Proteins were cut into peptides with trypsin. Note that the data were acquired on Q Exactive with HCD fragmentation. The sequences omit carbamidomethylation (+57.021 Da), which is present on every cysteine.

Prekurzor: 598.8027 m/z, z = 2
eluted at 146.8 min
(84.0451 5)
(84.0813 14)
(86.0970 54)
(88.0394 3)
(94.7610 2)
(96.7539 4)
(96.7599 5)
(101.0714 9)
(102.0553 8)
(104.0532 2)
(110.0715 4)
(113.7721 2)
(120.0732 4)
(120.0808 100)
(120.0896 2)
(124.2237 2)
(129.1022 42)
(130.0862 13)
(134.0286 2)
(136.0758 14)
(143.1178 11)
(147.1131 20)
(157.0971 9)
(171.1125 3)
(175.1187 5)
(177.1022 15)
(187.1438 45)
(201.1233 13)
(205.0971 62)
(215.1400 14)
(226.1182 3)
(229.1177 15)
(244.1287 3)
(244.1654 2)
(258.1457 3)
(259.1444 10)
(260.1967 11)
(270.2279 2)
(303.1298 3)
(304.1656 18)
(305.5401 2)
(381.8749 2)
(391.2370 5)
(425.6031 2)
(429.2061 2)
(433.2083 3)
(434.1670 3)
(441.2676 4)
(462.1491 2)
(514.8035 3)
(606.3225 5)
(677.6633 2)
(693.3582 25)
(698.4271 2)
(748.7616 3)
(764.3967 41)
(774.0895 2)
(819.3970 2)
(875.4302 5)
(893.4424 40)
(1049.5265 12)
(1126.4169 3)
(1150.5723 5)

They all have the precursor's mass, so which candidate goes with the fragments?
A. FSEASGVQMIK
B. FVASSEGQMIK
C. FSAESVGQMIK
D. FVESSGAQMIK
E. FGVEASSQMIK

E

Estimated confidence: almost certain, 99%
Assigned peaks: immonium F at 120.0808, b_2 at 205.0971, immonium L/I at 86.0970, y_1-H2O at 129.1022, y_7 at 764.3967, y_8 at 893.4424, y_6 at 693.3582, y_1 at 147.1131, b_3 at 304.1656, a_2 at 177.1022, int(VE) at 229.1177, immonium K-NH3 at 84.0813, int(VE-CO) at 201.1233, y_1-NH3 at 130.0862, y_10 at 1049.5265, y_2 at 260.1967, int(GV) at 157.0971, immonium Q at 101.0714, immonium E at 102.0553, immonium E-H2O at 84.0451, y_8-H2O at 875.4302, y_5 at 606.3225, y_3 at 391.2370, b_4 at 433.2083, int(SSQM) at 434.1670, int(SSQ) at 303.1298, immonium M at 104.0532